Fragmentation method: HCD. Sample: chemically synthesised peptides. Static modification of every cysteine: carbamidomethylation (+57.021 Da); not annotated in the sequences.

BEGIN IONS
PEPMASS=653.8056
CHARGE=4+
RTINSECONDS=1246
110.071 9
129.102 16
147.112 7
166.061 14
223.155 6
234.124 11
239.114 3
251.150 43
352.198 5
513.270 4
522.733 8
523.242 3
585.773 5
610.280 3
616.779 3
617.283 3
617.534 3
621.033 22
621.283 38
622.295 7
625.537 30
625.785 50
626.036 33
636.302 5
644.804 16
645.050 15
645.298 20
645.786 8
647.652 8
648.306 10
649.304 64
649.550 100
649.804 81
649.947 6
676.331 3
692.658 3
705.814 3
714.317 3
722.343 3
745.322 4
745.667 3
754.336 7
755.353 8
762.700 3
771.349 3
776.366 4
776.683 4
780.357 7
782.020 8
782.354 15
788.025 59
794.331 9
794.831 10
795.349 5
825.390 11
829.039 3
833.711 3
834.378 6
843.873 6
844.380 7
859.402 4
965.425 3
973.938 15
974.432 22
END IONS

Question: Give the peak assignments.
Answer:
147.112: y1
825.390: y7
585.773: y10 2+
714.317: y12 2+
794.331: y13 2+
843.873: y14 2+
973.938: y16 2+
754.336: y19 3+
788.025: y20 3+
833.711: y21 3+
625.537: y21 4+
251.150: b2
352.198: b3
513.270: b9 2+
129.102: y1-H2O
705.814: y12-NH3 2+
965.425: y16-NH3 2+
648.306: b11-H2O 2+
223.155: a2
649.304: precursor-H2O 4+
649.550: precursor-NH3 4+
239.114: HT internal
110.071: immonium H
625.785: y21 4+ isotope
626.036: y21 4+ 2nd isotope
649.804: precursor-NH3 4+ isotope
794.831: y13 2+ isotope
844.380: y14 2+ isotope
974.432: y16 2+ isotope

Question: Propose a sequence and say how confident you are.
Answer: IHTGEKPYVCQECGKGFSYSHK
Chance of being right: 0.99